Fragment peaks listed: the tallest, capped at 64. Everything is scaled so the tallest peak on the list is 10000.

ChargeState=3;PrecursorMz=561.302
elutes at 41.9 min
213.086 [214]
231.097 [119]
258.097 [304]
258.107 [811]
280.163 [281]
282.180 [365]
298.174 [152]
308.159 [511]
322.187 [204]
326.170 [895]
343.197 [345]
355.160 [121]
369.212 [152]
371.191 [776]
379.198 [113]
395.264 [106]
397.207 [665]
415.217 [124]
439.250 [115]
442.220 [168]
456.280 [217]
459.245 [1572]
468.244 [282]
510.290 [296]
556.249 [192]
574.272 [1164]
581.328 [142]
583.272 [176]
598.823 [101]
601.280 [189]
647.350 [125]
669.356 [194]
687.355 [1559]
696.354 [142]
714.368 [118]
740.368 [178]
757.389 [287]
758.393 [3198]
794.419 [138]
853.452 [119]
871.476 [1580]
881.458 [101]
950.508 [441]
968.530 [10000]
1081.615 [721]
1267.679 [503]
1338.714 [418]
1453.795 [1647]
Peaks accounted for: y2 at 322.187; y3 at 459.245; y4 at 574.272; y5 at 687.355; y6 at 758.393; y7 at 871.476; y8 at 968.530; y9 at 1081.615; y10^2 at 598.823; y11 at 1267.679; y12 at 1338.714; b2 at 231.097; b4 at 415.217; b6 at 601.280; b7 at 714.368; y3-NH3 at 442.220; y6-NH3^2 at 371.191; b2-H2O at 213.086; b3-H2O at 326.170; b4-H2O at 397.207; b5-H2O at 468.244; b6-H2O at 583.272; b7-H2O at 696.354; internal-AAD at 258.107; internal-PLA at 282.180; internal-IPLA at 395.264; internal-PLAID at 510.290; internal-PLAIDH at 647.350
Best candidate: ETLAADIPLAIDHFR
P(correct): 0.99
PTMs: none
Formula: C76H120N20O23
Bond coverage: 12 of 14
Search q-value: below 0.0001
Protein match: Aldehyde dehydrogenase (CCNA_03695, A0A0H3CCV8)
Residues: 112-126
Organism: Caulobacter vibrioides
Precursor neutral mass: 1680.884 Da

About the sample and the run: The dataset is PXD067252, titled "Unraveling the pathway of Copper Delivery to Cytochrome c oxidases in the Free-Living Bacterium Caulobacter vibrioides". The origin of the sample is Caulobacter vibrioides NA1000. Sample conditions: strain: NA1000; material: whole cells. The protein sample was treated with trypsin for digestion. Which instrument? timsTOF Pro.